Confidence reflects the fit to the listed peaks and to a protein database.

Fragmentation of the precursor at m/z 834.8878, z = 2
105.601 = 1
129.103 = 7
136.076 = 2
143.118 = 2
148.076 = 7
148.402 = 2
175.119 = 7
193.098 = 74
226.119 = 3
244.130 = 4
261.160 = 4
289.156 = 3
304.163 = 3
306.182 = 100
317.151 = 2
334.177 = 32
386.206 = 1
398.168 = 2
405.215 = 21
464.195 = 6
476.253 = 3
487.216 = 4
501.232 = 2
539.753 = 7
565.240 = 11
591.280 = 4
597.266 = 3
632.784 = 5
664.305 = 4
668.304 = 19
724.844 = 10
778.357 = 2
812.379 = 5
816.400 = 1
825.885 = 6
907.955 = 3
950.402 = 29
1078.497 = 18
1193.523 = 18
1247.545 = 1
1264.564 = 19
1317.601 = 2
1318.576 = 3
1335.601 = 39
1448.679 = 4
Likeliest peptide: [Carbamidomethyl]-YLAADKDGNVTC[Carbamidomethyl]ER
Confidence in the match: tentative, 60%
Also possible: anything else (tentative, 40%)
Precursor neutral mass: 1667.761 Da
Annotated peaks: y1 175.119, y2 304.163, y3 464.195, y4 565.240, y5 664.305, y6 778.357, y8 950.402, y9 1078.497, y9++ 539.753, y10 1193.523, y10++ 597.266, y11 1264.564, y11++ 632.784, y12 1335.601, y12++ 668.304, y13 1448.679, y13++ 724.844, b2 334.177, b3 405.215, b4 476.253, b5 591.280, y11-NH3 1247.545, y12-H2O 1317.601, y12-NH3 1318.576, b7-H2O 816.400, a1 193.098, a2 306.182, p-H2O++ 825.885, int. DK 244.130, int. AADK 386.206, imm Y 136.076

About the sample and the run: Sample organism: Homo sapiens. The sample: material: brain tumor tissue; clinical group: meningioma. Digestion: trypsin. Fragmentation: HCD; instrument: Q Exactive.